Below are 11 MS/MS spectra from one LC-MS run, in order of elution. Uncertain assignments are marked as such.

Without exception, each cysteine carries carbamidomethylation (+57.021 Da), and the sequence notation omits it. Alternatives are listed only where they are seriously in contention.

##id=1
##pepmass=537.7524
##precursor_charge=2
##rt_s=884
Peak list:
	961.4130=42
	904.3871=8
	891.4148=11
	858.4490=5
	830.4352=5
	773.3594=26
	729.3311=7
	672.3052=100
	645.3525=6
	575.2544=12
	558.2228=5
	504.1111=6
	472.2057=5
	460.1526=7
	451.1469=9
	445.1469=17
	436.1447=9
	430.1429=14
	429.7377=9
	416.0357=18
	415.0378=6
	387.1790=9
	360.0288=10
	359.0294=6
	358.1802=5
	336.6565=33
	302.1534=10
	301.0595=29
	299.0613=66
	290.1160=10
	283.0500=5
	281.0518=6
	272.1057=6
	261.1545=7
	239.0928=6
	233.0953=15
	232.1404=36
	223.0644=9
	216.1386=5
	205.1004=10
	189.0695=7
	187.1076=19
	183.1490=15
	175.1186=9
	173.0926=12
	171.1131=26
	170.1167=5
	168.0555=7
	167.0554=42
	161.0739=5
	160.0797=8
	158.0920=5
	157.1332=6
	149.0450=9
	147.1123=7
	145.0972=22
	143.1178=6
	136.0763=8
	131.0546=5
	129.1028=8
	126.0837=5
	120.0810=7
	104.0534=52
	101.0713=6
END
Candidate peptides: {"IGMTPNNDGR": "99%"}
Mods: none; Molecular formula: C42H71N15O16S; Theoretical neutral mass: 1073.4924 Da; Explained intensity: 48%; Specificity: one end was not made by the enzyme
Annotation:
mz,ion
104.05,imm(M)
143.12,a2
158.09,y1-NH3
161.07,GM-CO internal
171.11,b2
175.12,y1
189.07,GM internal
205.10,MT-CO internal
232.14,y2
233.10,MT internal
272.11,GMT-H2O internal
290.12,GMT internal
302.15,b3
336.66,y6^2
387.18,y7^2
472.21,y9-H2O^2
558.22,y5-NH3
575.25,y5
672.31,y6
773.36,y7
904.39,y8
961.41,y9

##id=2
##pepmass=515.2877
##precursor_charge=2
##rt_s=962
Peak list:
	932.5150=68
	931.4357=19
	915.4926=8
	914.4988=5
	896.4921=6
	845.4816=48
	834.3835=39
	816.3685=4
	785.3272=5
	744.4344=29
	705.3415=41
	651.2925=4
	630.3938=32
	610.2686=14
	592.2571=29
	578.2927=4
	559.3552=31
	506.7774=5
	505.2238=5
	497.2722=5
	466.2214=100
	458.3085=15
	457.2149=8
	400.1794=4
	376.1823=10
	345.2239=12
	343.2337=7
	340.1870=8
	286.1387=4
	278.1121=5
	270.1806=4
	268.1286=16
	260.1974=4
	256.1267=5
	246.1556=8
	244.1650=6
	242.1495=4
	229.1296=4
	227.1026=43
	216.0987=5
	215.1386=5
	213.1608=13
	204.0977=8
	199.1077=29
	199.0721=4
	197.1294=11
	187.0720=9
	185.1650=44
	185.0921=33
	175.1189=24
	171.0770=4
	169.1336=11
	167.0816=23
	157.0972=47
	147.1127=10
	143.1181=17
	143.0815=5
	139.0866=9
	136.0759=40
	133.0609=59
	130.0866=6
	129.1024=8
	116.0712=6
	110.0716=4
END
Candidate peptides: {"PSTNATLVAR": "99%"}
Mods: none; Molecular formula: C43H76N14O15; Theoretical neutral mass: 1028.5615 Da; Explained intensity: 38%
Annotation:
mz,ion
157.10,a2
167.08,b2-H2O
175.12,y1
185.09,b2
229.13,y2-NH3
246.16,y2
268.13,b3-H2O
286.14,b3
345.22,y3
400.18,b4
458.31,y4
506.78,p-NH3^2
559.36,y5
630.39,y6
744.43,y7
845.48,y8
914.50,y9-H2O
915.49,y9-NH3
932.52,y9

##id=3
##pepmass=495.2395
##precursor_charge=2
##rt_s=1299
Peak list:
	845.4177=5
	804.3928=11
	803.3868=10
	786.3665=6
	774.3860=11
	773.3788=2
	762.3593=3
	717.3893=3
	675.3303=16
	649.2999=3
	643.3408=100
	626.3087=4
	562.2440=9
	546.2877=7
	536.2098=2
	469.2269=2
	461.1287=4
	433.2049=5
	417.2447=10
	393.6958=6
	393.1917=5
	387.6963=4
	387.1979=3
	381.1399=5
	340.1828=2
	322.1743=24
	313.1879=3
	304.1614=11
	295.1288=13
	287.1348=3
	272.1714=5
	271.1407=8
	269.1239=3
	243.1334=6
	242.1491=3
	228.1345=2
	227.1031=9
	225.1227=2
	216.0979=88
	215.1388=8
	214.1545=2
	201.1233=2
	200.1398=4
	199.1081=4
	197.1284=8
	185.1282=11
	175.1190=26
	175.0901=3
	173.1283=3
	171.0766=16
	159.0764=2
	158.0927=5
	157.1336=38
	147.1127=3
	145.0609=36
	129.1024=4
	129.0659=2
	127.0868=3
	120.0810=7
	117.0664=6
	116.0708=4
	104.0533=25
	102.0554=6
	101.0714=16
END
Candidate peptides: {"SGAMPEIER": "99%"}
Mods: none; Molecular formula: C40H68N12O15S; Theoretical neutral mass: 988.4648 Da; Explained intensity: 63%; Specificity: one end was not made by the enzyme
Annotation:
mz,ion
101.07,GA-CO internal
102.06,imm(E)
104.05,imm(M)
117.07,a2
129.07,GA internal
145.06,b2
158.09,y1-NH3
175.12,y1
199.11,PE-CO internal
215.14,EI-CO internal
216.10,b3
225.12,EI-H2O internal
227.10,PE internal
243.13,EI internal
287.13,y2-NH3
304.16,y2
322.17,y5^2
387.70,y6^2
417.24,y3
469.23,PEIE internal
546.29,y4
626.31,y5-NH3
643.34,y5
774.39,y6
845.42,y7

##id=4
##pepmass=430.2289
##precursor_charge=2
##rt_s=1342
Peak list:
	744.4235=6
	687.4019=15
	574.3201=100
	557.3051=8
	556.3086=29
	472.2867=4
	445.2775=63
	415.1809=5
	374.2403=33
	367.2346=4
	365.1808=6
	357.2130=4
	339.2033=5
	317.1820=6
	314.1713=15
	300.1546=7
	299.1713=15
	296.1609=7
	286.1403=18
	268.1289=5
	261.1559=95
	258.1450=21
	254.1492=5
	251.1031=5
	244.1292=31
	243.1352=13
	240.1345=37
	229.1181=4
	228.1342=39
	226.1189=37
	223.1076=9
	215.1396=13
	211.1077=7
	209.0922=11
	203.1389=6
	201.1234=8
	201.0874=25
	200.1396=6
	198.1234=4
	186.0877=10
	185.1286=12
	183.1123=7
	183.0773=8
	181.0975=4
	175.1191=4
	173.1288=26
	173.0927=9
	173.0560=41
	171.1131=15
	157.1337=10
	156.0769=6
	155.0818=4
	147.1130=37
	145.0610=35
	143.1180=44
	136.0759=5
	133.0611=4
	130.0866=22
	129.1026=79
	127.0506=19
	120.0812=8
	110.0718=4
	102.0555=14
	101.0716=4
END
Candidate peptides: {"GVEEAVKAG": "40%", "other": "60%"}
Annotation:
mz,ion
102.06,imm(E)
129.10,a2
258.15,a3
268.13,b3-H2O
286.14,b3
300.15,EAV internal
357.21,y4-NH3
374.24,y4
415.18,b4
445.28,y5
556.31,y6-H2O
574.32,y6

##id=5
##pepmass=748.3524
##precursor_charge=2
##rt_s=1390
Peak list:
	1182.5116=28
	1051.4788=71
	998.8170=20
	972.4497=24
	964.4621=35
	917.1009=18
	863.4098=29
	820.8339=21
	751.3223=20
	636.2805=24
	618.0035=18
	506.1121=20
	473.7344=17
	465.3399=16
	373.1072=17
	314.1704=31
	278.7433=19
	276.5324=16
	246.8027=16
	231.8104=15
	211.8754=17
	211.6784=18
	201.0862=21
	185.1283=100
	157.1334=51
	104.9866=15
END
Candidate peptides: {"IAEMSTLNSDEGTK": "90%"}
Mods: none; Molecular formula: C60H102N16O26S; Theoretical neutral mass: 1494.6872 Da; Explained intensity: 58%; Specificity: one end was not made by the enzyme
Annotation:
mz,ion
157.13,a2
185.13,b2
201.09,AE internal
314.17,b3
473.73,y9-H2O^2
636.28,y6
863.41,y8
964.46,y9
1051.48,y10
1182.51,y11

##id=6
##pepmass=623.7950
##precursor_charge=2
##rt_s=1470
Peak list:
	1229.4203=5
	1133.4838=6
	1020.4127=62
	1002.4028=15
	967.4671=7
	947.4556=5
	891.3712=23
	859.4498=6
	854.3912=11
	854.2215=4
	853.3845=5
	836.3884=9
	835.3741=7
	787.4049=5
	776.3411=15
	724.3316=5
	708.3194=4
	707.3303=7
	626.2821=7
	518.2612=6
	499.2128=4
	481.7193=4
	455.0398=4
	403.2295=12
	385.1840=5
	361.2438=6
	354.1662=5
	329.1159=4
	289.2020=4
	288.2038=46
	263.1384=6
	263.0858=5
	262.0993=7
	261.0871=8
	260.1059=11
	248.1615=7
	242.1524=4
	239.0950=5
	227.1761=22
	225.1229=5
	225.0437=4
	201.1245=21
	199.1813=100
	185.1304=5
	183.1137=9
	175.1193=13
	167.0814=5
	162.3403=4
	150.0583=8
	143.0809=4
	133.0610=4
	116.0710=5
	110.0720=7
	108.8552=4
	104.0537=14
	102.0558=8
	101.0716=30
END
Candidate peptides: {"LIEDEEDDIR": "99%"}
Mods: none; Molecular formula: C51H83N13O23; Theoretical neutral mass: 1245.5725 Da; Explained intensity: 51%; Specificity: one end was not made by the enzyme
Annotation:
mz,ion
102.06,imm(E)
175.12,y1
199.18,a2
227.18,b2
288.20,y2
403.23,y3
518.26,y4
776.34,y6
891.37,y7
1002.40,y8-H2O
1020.41,y8

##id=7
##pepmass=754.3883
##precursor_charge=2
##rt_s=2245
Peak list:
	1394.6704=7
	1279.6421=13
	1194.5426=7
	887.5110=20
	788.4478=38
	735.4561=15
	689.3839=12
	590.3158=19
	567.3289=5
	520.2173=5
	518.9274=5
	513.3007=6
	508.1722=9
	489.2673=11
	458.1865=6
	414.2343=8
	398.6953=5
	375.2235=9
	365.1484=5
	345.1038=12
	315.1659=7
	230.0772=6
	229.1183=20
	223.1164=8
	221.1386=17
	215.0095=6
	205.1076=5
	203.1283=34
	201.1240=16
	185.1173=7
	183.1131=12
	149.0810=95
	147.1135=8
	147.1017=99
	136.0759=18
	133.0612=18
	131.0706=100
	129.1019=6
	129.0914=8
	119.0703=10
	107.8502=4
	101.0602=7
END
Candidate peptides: {"IDGGDYVVVTNVEK": "99%"}
Mods: none; Molecular formula: C66H106N16O24; Theoretical neutral mass: 1506.7566 Da; Explained intensity: 32%; Specificity: one end was not made by the enzyme
Annotation:
mz,ion
129.10,y1-H2O
136.08,imm(Y)
147.11,y1
201.12,a2
229.12,b2
230.08,DGG internal
315.17,VTN internal
345.10,DGGD internal
375.22,y3
414.23,VVTN internal
458.19,b5
489.27,y4
590.32,y5
689.38,y6
788.45,y7
887.51,y8
1279.64,y12
1394.67,y13

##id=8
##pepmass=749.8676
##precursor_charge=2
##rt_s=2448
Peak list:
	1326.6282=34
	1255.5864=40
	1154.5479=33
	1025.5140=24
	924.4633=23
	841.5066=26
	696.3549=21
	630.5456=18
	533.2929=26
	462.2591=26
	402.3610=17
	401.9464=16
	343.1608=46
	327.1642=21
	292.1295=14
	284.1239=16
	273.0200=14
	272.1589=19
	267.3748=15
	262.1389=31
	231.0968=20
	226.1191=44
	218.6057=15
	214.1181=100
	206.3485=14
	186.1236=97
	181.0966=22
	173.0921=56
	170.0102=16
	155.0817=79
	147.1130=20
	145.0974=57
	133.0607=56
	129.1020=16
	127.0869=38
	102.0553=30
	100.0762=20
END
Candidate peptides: none found

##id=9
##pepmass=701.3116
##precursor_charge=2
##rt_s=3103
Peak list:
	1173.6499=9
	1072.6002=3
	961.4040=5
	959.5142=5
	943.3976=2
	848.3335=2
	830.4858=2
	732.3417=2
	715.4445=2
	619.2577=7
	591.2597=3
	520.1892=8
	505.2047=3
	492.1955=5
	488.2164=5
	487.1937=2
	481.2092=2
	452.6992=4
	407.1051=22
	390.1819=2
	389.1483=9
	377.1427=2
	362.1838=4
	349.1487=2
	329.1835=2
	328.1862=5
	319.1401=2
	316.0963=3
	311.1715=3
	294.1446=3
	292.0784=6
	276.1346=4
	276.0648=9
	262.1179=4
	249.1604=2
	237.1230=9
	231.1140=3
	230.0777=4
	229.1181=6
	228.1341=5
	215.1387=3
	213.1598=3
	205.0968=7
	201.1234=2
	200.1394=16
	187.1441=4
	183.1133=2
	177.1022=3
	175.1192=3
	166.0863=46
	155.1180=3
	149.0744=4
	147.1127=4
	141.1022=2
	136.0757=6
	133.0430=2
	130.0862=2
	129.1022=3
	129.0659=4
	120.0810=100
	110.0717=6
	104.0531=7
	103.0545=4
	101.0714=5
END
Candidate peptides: {"MCDLVLDGGFGAF": "99%"}
Mods: only the fixed ones; Molecular formula: C62H92N14O19S2; Theoretical neutral mass: 1400.6105 Da; Explained intensity: 71%; Specificity: one end was not made by the enzyme
Annotation:
mz,ion
101.07,GA-CO internal
104.05,imm(M)
120.08,imm(F)
129.07,GA internal
133.04,imm(C(cam))
166.09,y1
177.10,GF-CO internal
201.12,DL-CO internal
205.10,GF internal
213.16,LV internal
229.12,DL internal
230.08,DGG internal
237.12,y2
262.12,GGF internal
276.06,CD internal
276.13,y3-H2O
292.08,b2
294.14,y3
319.14,GGFG internal
328.19,DLV internal
377.14,DGGF internal
389.15,CDL internal
407.11,b3
488.22,CDLV internal
492.20,a4
520.19,b4
591.26,a5
619.26,b5
732.34,b6
943.40,b9-H2O
961.40,b9

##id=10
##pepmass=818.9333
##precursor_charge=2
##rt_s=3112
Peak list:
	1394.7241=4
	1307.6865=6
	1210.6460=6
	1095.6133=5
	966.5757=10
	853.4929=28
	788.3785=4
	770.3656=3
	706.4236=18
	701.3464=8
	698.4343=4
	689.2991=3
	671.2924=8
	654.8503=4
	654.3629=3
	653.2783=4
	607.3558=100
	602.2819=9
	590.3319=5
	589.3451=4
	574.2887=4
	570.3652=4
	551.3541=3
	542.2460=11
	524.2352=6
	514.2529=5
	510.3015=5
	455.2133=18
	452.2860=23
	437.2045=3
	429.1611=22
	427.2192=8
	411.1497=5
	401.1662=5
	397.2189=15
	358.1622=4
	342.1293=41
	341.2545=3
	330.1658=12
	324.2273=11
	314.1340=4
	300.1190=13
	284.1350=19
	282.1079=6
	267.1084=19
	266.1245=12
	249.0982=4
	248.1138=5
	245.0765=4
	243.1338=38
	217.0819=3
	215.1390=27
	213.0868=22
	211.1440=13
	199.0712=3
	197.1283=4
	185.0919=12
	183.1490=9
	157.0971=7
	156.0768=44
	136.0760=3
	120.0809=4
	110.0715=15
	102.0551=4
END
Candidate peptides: {"LESPDEIFVPLLQH": "99%"}
Mods: none; Molecular formula: C76H117N17O23; Theoretical neutral mass: 1635.8508 Da; Explained intensity: 90%; Specificity: one end was not made by the enzyme
Annotation:
mz,ion
102.06,imm(E)
110.07,imm(H)
120.08,imm(F)
156.08,y1
157.10,SP-CO internal
183.15,PL-CO internal
185.09,SP internal
197.13,VP internal
199.07,ES-H2O internal
211.14,PL internal
213.09,PD internal
215.14,a2
217.08,ES internal
243.13,b2
245.08,DE internal
266.12,y2-H2O
267.11,y2-NH3
282.11,SPD-H2O internal
284.14,y2
300.12,SPD internal
314.13,ESP internal
324.23,PLL internal
330.17,b3
342.13,PDE internal
358.16,DEI internal
397.22,y3
427.22,b4
429.16,ESPD internal
452.29,PLLQ internal
455.21,PDEI internal
510.30,y4
514.25,a5
524.24,b5-H2O
542.25,b5
590.33,y5-NH3
602.28,PDEIF internal
607.36,y5
653.28,b6-H2O
671.29,b6
701.35,PDEIFV internal
706.42,y6
853.49,y7
966.58,y8
1095.61,y9
1210.65,y10
1394.72,y12

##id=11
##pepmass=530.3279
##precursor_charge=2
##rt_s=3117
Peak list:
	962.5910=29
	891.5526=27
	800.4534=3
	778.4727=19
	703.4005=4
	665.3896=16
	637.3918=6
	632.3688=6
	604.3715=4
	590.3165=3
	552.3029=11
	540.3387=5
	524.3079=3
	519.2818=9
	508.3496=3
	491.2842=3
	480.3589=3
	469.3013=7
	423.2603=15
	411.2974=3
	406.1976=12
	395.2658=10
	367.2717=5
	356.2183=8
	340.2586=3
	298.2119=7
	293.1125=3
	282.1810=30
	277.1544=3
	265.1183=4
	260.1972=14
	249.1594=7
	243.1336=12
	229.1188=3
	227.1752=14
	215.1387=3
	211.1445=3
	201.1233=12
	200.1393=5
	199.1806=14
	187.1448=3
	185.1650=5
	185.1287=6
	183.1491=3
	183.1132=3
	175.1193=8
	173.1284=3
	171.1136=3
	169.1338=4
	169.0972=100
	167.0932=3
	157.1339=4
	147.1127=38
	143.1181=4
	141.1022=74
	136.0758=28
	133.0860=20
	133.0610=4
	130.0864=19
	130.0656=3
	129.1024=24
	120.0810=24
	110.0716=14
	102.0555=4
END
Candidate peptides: {"PALLLEYIK": "99%"}
Mods: none; Molecular formula: C52H86N10O13; Theoretical neutral mass: 1058.6376 Da; Explained intensity: 79%
Annotation:
mz,ion
102.06,imm(E)
129.10,y1-H2O
130.09,y1-NH3
136.08,imm(Y)
141.10,a2
147.11,y1
157.13,AL-CO internal
169.10,b2
185.13,AL internal
199.18,LL-CO internal
215.14,LE-CO internal
227.18,LL internal
243.13,LE internal
249.16,YI-CO internal
260.20,y2
265.12,EY-CO internal
277.15,YI internal
282.18,b3
293.11,EY internal
298.21,ALL internal
340.26,LLL internal
356.22,LLE internal
367.27,a4
395.27,b4
406.20,LEY internal
411.30,ALLL internal
423.26,y3
469.30,LLLE internal
508.35,b5
519.28,LLEY internal
552.30,y4
637.39,b6
665.39,y5
778.47,y6
800.45,b7
891.55,y7
962.59,y8

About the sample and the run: Cleavage enzyme: trypsin. How were the spectra acquired? On Q Exactive HF, using HCD.